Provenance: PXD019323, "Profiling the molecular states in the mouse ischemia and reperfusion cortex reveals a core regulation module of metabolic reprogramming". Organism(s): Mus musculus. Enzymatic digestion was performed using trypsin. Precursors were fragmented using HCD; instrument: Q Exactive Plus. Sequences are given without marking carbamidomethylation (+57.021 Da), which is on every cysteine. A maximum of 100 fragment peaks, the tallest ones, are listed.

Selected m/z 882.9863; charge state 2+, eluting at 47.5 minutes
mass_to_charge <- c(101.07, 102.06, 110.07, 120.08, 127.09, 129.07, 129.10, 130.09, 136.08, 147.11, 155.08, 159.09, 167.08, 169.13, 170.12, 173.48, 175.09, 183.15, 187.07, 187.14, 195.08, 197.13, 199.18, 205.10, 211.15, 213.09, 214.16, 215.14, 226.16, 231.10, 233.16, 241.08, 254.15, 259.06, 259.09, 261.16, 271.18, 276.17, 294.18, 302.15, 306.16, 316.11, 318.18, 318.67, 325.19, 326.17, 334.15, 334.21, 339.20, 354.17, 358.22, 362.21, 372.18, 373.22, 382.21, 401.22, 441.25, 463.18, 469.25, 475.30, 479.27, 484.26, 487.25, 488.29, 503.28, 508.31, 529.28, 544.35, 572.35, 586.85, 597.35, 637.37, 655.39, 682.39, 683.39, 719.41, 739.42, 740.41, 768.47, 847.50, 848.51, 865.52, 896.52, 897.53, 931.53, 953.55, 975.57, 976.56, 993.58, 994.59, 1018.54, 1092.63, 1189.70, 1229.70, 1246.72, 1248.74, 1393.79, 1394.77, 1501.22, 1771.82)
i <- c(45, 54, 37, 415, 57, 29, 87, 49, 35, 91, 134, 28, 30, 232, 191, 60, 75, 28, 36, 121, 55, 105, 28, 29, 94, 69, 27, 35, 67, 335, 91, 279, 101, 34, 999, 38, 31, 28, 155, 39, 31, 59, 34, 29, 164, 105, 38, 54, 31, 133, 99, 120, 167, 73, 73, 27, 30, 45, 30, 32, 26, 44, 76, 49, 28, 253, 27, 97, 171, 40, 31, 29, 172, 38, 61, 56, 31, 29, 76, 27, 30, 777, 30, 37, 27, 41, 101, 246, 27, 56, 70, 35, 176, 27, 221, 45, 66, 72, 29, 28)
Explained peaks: 101.07 is imm Q, 102.06 is a1, 120.08 is imm F, 127.09 is GP-CO internal, 129.10 is y1-H2O, 130.09 is y1-NH3, 147.11 is y1, 155.08 is GP internal, 169.13 is PV-CO internal, 183.15 is PL-CO internal, 197.13 is PV internal, 205.10 is FG internal, 211.15 is PL internal, 231.10 is a2, 233.16 is IF-CO internal, 241.08 is b2-H2O, 254.15 is GPV internal, 259.09 is b2, 261.16 is IF internal, 276.17 is y2-H2O, 294.18 is y2, 302.15 is FGP internal, 318.18 is IFG internal, 325.19 is PVQ internal, 334.21 is FK[+86.0368]-CO internal, 339.20 is QPL internal, 354.17 is b3-H2O, 358.22 is PLF internal, 362.21 is FK[+86.0368] internal, 372.18 is b3, 382.21 is GPVQ internal, 401.22 is FGPV internal, 508.31 is y3, 572.35 is PLFK[+86.0368] internal, 586.85 is y9-NH3^2+, 637.37 is y4-H2O, 655.39 is y4, 719.41 is PLFK[+86.0368]F internal, 768.47 is y5, 865.52 is y6, 976.56 is y7-NH3, 993.58 is y7, 1189.70 is y9, 1229.70 is y10-NH3, 1246.72 is y10, 1393.79 is y11
Assignment: EEIFGPVQPLFK[+86.0368]FK - very likely, 90%
Modified residues: hydroxyisobutyrylation on K12 | Cleavages seen: 11 of 13 | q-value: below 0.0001 | Measured neutral mass: 1763.958 Da